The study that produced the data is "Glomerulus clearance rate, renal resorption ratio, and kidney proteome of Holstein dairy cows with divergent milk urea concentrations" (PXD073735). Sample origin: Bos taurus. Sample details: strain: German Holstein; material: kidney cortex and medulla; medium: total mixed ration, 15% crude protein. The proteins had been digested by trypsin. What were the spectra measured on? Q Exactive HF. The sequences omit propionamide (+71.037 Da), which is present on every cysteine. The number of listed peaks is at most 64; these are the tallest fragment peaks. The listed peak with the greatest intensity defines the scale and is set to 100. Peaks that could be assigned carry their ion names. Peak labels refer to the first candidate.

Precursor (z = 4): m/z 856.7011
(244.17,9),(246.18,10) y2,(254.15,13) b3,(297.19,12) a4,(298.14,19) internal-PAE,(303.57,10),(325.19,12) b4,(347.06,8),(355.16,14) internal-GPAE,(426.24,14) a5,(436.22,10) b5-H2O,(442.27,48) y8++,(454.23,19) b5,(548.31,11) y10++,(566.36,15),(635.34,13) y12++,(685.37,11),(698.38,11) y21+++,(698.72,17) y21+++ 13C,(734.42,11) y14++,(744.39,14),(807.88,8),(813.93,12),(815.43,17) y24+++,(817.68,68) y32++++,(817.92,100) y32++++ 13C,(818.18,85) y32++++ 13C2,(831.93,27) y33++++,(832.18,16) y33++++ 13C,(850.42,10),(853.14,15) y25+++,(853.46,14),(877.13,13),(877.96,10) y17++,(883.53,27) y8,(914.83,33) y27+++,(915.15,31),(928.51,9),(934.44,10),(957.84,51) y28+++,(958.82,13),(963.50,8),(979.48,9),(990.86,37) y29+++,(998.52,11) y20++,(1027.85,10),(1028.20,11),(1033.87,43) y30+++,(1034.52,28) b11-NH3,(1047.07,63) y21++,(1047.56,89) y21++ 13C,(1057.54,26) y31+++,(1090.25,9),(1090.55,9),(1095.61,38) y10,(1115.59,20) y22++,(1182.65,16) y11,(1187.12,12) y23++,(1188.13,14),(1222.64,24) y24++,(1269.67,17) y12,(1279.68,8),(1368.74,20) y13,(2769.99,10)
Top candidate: VGPAEVENALAE[Methyl]HPAVAESAVVSSPDPVRGEVVK
Confidence in the match: high
Other candidates: none
Mods: methylation on E12
Precursor error: +2.1 ppm
Backbone bonds with an ion: 21 of 33
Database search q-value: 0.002
Protein match: Acyl-coenzyme A synthetase ACSM1, mitochondrial (ACSM1, Q9BEA2)
Taxon: Bos taurus
Order taken from the database: N8-A9, A15-A17, E18-A20, P25-D26, P27-V32, V33-K34